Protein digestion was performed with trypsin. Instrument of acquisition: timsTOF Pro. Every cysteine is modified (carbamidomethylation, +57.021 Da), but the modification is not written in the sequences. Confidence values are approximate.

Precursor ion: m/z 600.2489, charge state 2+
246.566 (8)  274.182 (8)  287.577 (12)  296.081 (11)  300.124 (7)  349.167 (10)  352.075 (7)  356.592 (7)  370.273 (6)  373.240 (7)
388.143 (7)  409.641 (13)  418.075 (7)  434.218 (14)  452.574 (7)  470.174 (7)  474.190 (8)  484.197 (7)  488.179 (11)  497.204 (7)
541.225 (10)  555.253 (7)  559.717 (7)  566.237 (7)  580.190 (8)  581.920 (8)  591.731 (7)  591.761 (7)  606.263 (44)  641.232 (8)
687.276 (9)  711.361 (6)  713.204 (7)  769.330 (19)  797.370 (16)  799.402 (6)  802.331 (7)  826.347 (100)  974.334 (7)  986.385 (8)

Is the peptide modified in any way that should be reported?
None to report.

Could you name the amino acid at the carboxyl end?
The residue is arginine (R).

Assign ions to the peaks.
434.22 is y3 +CVR; 606.26 is y5 +GD; 769.33 is y6 +Y; 826.35 is y7 +G; 986.39 is y8 +C; 591.73 is p-NH3++

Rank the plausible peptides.
1. VNCGYGDCVR [99%]

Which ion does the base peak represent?
Peak at m/z 826.347, assigned y7: the last 7 residues (GYGDCVR), charge 1+.